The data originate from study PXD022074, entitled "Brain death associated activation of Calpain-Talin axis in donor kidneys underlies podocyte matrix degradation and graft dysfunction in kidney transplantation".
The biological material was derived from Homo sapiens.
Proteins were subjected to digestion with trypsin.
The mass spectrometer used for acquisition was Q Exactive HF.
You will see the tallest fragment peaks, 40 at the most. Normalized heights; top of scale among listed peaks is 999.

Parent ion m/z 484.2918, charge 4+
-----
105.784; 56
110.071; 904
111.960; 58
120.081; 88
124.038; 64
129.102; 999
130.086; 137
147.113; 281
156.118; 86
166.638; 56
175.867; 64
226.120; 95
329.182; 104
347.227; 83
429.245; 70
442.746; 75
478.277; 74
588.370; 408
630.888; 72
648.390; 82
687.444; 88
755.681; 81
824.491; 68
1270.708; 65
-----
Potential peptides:
* GKDKLDQVIIHVGALSLK	fairly high
Mass error: +1.1 ppm
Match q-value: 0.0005
Organism: Homo sapiens
Precursor neutral mass: 1933.138 Da
Order not shown by the fragments: G1-K4, L5-D6, Q7-V8, G13-L15, S16-L17
Peak assignments: imm H = 110.071, y1-H2O = 129.102, y1-NH3 = 130.086, y1 = 147.113, b6++ = 329.182, y3 = 347.227, b4 = 429.245, b8++ = 442.746, y6 = 588.370, y12-NH3++ = 630.888, y7 = 687.444, y8 = 824.491